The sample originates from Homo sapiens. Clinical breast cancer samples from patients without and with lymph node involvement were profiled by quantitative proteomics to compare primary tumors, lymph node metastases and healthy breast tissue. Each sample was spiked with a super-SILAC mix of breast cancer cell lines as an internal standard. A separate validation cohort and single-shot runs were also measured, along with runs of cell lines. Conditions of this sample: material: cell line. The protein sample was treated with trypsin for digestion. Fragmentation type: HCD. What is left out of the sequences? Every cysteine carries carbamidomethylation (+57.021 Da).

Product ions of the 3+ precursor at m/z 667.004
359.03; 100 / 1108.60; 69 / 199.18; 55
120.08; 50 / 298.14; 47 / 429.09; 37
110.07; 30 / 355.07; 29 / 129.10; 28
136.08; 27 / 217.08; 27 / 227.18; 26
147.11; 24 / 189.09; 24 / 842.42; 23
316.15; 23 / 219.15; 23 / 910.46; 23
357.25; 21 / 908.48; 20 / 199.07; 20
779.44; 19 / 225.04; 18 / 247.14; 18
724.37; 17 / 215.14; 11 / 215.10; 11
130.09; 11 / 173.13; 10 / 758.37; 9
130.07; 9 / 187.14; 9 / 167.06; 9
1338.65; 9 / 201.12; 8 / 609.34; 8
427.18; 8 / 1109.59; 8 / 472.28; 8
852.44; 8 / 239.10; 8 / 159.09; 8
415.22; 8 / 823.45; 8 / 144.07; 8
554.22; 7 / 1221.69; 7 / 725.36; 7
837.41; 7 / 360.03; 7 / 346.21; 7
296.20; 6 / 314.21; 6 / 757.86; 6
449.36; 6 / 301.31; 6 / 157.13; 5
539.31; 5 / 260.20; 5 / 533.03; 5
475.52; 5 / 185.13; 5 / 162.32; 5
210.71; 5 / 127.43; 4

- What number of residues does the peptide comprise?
  The peptide has 17 residues.

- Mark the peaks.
  147.11 -> y1 +K; 260.20 -> y2 +L; 357.25 -> y3 +P; 472.28 -> y4 +D; 609.34 -> y5 +H; 724.37 -> y6 +N[+0.9840]; 910.46 -> y8 +SV; 1338.65 -> y11 +NQW; 217.08 -> b2 +DT; 316.15 -> b3 +V; 415.22 -> b4 +V; 129.10 -> y1-H2O; 130.09 -> y1-NH3; 199.07 -> b2-H2O; 298.14 -> b3-H2O; 758.37 -> b7-NH3; 189.09 -> a2; 346.21 -> int VVF; 110.07 -> immonium H; 120.08 -> immonium F; 159.09 -> immonium W

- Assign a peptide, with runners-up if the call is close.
  DTVVFVNQWSVN[+0.9840]HDPLK, 99%

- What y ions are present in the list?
  y1, y2, y3, y4, y5, y6, y8 and y11.

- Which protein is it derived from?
  Cytochrome P450 1B1 (CYP1B1, Q16678), residues 417 to 433.

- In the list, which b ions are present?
  b2, b3 and b4.

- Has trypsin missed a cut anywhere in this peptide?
  Count: 0.